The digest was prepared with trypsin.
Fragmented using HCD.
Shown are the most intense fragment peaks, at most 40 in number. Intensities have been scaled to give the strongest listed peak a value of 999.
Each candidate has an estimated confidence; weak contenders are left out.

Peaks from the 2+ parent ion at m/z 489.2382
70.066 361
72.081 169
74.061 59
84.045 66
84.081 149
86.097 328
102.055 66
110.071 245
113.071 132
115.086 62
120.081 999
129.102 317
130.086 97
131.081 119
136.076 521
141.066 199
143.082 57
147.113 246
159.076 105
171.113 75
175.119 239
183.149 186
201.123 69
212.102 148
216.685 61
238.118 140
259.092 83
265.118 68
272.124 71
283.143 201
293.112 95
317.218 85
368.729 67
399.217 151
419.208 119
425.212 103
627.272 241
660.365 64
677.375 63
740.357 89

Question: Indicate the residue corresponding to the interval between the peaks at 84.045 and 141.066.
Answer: Measured gap 57.021 versus residue mass 57.021: a match to glycine (G).

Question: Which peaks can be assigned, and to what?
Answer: 175.119 (y(1)), 425.212 (y(3)), 627.272 (y(5)), 740.357 (y(6)), 419.208 (y(7)(2+)), 84.045 (b(1)), 141.066 (b(2)), 238.118 (b(3)), 113.071 (a(2)), 70.066 (P immonium), 86.097 (L/I immonium), 136.076 (Y immonium)

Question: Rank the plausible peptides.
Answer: (+26)-GGPLSDSYR (confidence 85%) / anything else (confidence 15%)

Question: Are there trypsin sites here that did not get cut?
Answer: There are none.

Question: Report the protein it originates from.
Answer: Carbonic anhydrase 2 (Ca2, P00920), residues 81 to 89 (not unique: other genes encoding it, 1).

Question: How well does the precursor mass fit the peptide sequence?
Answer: The theoretical m/z is 489.2380, which gives an error of +0.4 ppm.